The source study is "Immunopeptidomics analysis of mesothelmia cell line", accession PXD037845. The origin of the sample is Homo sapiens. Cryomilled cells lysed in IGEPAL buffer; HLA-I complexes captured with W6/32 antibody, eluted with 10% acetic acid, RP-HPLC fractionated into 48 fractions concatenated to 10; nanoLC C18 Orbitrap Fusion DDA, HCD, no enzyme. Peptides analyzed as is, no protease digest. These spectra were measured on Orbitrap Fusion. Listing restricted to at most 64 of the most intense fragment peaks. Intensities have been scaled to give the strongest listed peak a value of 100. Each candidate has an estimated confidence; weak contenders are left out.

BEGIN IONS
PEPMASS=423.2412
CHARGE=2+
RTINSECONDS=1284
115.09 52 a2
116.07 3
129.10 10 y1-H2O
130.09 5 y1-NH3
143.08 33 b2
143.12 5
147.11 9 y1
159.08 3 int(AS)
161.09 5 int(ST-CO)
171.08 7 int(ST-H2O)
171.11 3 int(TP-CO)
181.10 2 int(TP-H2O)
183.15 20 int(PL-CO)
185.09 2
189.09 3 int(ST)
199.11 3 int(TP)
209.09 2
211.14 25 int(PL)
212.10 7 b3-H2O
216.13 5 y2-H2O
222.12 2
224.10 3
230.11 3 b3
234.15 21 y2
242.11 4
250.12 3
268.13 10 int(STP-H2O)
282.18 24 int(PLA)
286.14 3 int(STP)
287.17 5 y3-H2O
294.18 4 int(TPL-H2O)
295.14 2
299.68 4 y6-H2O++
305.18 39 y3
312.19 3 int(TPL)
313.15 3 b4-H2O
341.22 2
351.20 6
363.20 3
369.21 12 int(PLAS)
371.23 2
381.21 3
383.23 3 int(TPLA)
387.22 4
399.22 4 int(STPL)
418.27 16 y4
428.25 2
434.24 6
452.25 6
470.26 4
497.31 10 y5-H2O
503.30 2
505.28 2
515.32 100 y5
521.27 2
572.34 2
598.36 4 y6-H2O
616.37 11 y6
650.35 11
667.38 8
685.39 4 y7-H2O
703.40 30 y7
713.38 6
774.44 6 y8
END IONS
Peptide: AASTPLASK - 99%
Mods: none; Elemental formula: C36H64N10O13; Share of listed intensity explained: 84%; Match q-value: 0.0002; Source protein: Leucine-rich repeat neuronal protein 4 (LRRN4, Q8WUT4); Protein positions: 473-481; Taxon: Homo sapiens; Neutral mass: 844.468 Da; Order not fixed by the main ion series: none